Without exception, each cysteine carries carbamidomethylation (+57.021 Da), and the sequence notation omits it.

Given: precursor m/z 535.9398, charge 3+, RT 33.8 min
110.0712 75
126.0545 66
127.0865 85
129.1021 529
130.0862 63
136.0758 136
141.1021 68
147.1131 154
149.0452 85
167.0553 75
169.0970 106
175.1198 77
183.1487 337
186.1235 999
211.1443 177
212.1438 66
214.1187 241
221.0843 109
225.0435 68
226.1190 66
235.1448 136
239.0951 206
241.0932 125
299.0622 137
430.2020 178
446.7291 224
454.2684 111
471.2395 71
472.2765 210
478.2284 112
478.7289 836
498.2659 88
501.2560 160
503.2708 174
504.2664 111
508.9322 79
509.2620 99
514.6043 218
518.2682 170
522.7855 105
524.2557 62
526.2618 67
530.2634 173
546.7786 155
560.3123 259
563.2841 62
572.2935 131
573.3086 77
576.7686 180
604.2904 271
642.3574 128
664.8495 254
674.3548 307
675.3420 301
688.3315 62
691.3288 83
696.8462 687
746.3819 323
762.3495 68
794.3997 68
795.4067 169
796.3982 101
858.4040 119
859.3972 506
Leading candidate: NVGKDAM(ox)KADGTINR
Chance of being right: 0.99
Alternative assignments: none
Modified residues: oxidation on M7 | Chemical formula: C64H112N22O24S | Theoretical neutral mass: 1604.7941 Da | Measured neutral mass: 1604.798 Da
Interpreted peaks: y1 at 175.1198, a2 at 186.1235, b2 at 214.1187, parent-CH4SO³⁺ at 514.6043, parent-NH3³⁺ at 530.2634, y10²⁺ at 546.7786, y5 at 560.3123, y11-CH4SO²⁺ at 572.2935, y11²⁺ at 604.2904, y13-CH4SO²⁺ at 664.8495, y6 at 675.3420, y13-NH3²⁺ at 688.3315, y13²⁺ at 696.8462, y7 at 746.3819

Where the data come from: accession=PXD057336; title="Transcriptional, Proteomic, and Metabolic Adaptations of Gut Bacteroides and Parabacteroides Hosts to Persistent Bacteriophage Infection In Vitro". Protein cleavage by trypsin. Run on Orbitrap Exploris 480, fragmented with HCD.